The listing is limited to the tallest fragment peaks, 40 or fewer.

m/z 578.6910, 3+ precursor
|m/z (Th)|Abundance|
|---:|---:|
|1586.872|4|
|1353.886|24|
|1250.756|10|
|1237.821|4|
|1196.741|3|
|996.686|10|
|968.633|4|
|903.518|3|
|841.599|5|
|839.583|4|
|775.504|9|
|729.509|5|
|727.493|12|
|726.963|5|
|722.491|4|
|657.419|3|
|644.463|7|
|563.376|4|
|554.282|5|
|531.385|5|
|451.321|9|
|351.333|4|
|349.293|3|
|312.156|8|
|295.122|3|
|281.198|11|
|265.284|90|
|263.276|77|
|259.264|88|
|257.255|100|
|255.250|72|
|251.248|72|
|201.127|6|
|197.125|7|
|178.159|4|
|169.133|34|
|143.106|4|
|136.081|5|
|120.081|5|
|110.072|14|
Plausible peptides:
* [Acetyl]-AAPVDLELK[TMTpro]K[TMTpro] (confidence 90%)
Precursor mass error: -4.2 ppm; Matched intensity: 7%; Measured neutral mass: 1733.051 Da
Fragment matches:
- y1, 451.321
- y4^2, 563.376
- y6, 1353.886
- y7^2, 726.963
- y8^2, 775.504

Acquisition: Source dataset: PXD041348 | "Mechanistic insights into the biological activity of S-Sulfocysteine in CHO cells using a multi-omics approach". Material from Cricetulus griseus was analysed. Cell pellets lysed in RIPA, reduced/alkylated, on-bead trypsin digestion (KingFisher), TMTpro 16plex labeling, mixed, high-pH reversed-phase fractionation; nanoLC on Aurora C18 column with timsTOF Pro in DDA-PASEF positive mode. The sample: run type: fraction series; strain: CHO-K1 GS; material: cells; extract: tryptic peptides, high pH reversed-phase fraction; fraction: fraction 3. Enzymatic digestion was performed using trypsin. MS used: timsTOF Pro.